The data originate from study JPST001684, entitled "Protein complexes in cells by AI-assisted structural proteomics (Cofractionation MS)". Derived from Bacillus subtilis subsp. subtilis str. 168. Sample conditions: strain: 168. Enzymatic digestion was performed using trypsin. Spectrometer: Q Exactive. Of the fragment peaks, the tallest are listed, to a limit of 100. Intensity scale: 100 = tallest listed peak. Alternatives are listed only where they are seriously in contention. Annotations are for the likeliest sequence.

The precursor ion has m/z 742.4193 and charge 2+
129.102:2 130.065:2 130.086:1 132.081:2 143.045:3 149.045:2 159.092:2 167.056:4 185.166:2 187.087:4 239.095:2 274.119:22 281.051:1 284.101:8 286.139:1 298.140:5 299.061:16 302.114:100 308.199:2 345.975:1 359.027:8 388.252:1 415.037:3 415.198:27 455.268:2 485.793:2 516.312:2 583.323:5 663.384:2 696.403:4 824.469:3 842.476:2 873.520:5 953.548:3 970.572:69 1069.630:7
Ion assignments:
- b2, 302.11
- y8, 970.57
- b3, 415.20
- a2, 274.12
- b2-18, 284.10
- y9, 1069.63
- internal PPLFQ, 583.32
- y7, 873.52
- internal PPLFQL, 696.40
- y8-17, 953.55
- internal PPL, 308.20
- y1-18, 129.10
- y8(2+), 485.79
- y5, 663.38
- W immonium, 159.09
- y4, 516.31
- internal PPLF, 455.27
- y3, 388.25
- y1-17, 130.09
Proposed sequence: DWIVPPLFQLQK, almost certain
Theoretical neutral mass: 1482.8235 Da | Intensity explained: 82% | Protein: ATP-dependent helicase/deoxyribonuclease subunit B (addB, P23477) | Species: Bacillus subtilis | Neutral mass: 1482.824 Da | Order not fixed by the main ion series: D1-W2, P6-L7, L10-K12